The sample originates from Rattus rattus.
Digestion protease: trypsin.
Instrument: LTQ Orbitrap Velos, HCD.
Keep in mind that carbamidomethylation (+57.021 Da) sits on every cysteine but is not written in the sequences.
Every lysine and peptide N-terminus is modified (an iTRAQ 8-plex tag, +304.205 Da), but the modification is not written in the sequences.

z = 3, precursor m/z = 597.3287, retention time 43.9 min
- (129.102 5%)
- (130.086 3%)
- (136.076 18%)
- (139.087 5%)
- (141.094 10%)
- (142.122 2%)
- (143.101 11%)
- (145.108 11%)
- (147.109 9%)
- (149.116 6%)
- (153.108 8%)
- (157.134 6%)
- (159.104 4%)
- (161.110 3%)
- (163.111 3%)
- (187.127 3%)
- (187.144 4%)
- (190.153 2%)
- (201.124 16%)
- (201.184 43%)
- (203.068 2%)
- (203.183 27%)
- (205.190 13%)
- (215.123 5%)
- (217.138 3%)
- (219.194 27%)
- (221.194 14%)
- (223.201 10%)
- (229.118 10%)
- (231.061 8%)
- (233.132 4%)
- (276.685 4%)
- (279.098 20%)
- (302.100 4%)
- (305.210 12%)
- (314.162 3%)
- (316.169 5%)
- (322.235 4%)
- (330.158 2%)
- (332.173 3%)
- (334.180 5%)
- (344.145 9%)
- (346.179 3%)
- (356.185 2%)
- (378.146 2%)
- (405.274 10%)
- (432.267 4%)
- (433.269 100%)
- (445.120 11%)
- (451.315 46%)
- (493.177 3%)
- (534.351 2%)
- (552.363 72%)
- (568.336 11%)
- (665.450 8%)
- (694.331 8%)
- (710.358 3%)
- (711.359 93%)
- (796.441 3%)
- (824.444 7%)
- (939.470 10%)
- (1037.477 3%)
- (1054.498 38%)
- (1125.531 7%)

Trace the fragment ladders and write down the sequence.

The precursor, m/z 597.3287 with charge state 3+, has neutral mass 1788.964 Da.

y ions in order from the C-terminus, measured from water plus a proton (19.018):
y1 451.315: +432.297 = K(+304.21)
y2 552.363: +101.048 = T
y3 665.450: +113.087 = L/I
The last y ion falls 1124.52 short of MH+, which corresponds to residues not identified by this step

b ions: N-terminus first, starting mass one proton (1.007):
b1 433.269: +432.262 = Q with the terminal +304.21
b3 711.359: +278.090 = maybe D + Y, or F + M, or M + M(+15.99); order not shown
b4 824.444: +113.085 = L/I
b5 939.470: +115.026 = D
b6 1054.498: +115.028 = D
b7 1125.531: +71.033 = A
Subtracting water and the last b ion from MH+: 646.43 = residues not identified by this step

Sequence with mass gaps: Q<gap 278.090>LDDALTK. Leu and Ile weigh the same, so both are written L.

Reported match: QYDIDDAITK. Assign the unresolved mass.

278.090: YD, 278.090 by calculation
Peptide mass: 1788.972 Da (calculated).

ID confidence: almost certain, 99%
Fragment matches:
451.32 → y1+
552.36 → y2+
276.69 → y2++
665.45 → y3+
433.27 → b1+
711.36 → b3+
824.44 → b4+
939.47 → b5+
1054.50 → b6+
1125.53 → b7+
534.35 → y2-H2O+
694.33 → b3-NH3+
1037.48 → b6-NH3+
405.27 → a1+
568.34 → a2+
796.44 → a4+
201.12 → int(DI-CO)
203.07 → int(DD-CO)
229.12 → int(DI)
231.06 → int(DD)
279.10 → int(YD)
302.10 → int(DDA)
344.15 → int(DID)
136.08 → Y immonium
305.21 → whole tag